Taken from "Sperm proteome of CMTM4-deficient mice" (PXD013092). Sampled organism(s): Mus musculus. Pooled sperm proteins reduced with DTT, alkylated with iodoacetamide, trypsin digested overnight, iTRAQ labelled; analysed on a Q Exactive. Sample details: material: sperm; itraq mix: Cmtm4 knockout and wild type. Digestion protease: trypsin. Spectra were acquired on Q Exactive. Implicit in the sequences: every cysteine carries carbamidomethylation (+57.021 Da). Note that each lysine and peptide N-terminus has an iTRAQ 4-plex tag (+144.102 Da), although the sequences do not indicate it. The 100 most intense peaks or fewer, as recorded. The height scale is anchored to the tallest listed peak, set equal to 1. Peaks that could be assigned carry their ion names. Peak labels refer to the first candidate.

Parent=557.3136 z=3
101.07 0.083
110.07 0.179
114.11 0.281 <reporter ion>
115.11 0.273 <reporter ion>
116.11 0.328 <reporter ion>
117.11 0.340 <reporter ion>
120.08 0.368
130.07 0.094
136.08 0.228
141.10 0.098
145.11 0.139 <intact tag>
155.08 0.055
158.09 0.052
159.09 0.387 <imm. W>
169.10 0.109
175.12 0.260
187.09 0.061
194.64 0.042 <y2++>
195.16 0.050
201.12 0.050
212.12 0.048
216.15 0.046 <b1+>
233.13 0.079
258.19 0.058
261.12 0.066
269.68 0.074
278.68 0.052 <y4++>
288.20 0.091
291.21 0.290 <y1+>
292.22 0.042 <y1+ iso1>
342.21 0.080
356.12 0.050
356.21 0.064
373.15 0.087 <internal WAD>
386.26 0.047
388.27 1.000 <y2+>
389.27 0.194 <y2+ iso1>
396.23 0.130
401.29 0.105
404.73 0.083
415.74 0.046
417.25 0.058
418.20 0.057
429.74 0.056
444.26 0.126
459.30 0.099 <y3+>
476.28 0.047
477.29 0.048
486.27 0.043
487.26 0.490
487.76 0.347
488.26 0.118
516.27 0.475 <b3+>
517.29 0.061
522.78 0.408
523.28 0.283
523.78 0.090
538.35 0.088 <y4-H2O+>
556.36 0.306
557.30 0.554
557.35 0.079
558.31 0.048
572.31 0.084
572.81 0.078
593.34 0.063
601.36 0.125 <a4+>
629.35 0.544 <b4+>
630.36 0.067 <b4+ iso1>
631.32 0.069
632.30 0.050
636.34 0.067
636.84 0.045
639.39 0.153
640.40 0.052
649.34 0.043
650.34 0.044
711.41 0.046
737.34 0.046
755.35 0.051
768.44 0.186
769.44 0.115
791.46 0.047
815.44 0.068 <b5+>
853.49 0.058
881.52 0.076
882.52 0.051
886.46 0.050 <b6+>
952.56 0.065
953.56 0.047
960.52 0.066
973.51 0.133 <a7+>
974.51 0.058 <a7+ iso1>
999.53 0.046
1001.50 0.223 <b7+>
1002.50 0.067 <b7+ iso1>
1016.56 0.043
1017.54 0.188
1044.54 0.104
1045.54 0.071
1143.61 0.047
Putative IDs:
- AWNIWADIPAPK, confident, 99%
Modifications: only the fixed ones
Molecular formula: C75[13C]6H120N18[15N]2O18
Calculated monoisotopic mass: 1668.9231 Da
Share of listed intensity explained: 41%
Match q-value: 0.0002
From protein: Alpha-aminoadipic semialdehyde dehydrogenase (Aldh7a1, Q9DBF1)
Location: 98-109
Stretches of unproven order: W2-N3